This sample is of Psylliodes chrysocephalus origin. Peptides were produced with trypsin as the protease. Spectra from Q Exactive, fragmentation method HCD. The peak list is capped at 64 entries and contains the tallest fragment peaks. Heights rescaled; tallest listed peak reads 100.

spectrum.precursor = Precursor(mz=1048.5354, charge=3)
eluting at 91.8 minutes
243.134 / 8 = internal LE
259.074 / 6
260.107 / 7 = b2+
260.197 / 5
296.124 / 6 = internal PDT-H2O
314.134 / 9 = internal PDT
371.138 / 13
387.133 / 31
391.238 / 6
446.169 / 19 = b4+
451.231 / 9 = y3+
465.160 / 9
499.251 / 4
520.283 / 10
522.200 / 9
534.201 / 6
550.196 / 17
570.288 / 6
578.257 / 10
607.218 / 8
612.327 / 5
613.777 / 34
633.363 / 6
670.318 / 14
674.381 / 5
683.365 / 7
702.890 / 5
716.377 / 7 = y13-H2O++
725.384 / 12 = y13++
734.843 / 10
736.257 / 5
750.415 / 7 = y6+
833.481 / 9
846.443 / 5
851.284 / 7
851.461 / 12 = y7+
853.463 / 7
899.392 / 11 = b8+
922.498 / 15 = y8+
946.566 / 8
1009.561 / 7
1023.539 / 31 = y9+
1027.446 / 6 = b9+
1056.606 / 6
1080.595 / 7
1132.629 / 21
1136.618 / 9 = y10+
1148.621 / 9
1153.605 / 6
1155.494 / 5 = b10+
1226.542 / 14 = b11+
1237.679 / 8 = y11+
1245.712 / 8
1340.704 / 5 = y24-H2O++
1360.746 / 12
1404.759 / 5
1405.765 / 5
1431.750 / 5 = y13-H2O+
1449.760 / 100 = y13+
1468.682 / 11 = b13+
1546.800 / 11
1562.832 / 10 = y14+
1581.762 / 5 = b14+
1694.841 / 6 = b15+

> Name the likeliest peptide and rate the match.
VC[Carbamidomethyl]GEPENIQQALELLPDTLTATSLVFER (99%)

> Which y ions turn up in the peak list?
y3, y6, y7, y8, y9, y10, y11, y13 and y14.

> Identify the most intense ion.
Peak at m/z 1449.760, assigned y13+: the last 13 residues (PDTLTATSLVFER), charge 1+.

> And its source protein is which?
Glycolipid transfer protein domain-containing protein (PSYICH_LOCUS5910, A0A9P0CS68), residues 170 to 197.